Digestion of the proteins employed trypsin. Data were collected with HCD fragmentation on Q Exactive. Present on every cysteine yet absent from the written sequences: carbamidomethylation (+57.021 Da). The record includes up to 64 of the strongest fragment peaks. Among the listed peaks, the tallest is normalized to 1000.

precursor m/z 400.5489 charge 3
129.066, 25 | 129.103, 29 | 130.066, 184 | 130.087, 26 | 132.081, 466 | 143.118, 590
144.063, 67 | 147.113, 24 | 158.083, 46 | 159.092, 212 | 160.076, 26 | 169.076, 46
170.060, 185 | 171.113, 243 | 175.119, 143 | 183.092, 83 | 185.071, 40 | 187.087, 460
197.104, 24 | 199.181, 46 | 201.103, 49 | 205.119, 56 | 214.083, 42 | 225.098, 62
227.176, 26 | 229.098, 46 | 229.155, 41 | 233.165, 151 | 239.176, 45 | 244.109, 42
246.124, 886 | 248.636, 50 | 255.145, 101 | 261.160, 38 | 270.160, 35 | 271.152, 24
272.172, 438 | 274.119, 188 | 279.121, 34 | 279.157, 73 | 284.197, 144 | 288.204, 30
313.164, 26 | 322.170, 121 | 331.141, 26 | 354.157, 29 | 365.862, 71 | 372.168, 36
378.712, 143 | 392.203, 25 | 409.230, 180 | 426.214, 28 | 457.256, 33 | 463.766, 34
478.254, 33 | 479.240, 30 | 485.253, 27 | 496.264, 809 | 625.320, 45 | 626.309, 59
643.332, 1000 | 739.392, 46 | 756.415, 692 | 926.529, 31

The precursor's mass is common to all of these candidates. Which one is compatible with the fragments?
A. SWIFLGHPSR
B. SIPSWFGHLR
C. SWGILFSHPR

Answer: C, SWGILFSHPR.

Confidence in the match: 99%
What each peak is: {"143.118": "internal GI-CO", "159.092": "W immonium", "171.113": "internal GI", "175.119": "y1+", "197.104": "internal SH-CO", "199.181": "internal IL-CO", "205.119": "y3++", "225.098": "internal SH", "227.176": "internal IL", "233.165": "internal LF-CO", "244.109": "internal WG", "246.124": "a2+", "248.636": "y4++", "255.145": "y2-NH3+", "261.160": "internal LF", "272.172": "y2+", "274.119": "b2+", "284.197": "internal GIL", "313.164": "y5-H2O++", "322.170": "y5++", "331.141": "b3+", "354.157": "internal FSH-H2O", "372.168": "internal FSH", "378.712": "y6++", "392.203": "y3-NH3+", "409.230": "y3+", "426.214": "b4-H2O+", "463.766": "y8++", "478.254": "y4-H2O+", "479.240": "y4-NH3+", "485.253": "internal LFSH", "496.264": "y4+", "625.320": "y5-H2O+", "626.309": "y5-NH3+", "643.332": "y5+", "739.392": "y6-NH3+", "756.415": "y6+", "926.529": "y8+"}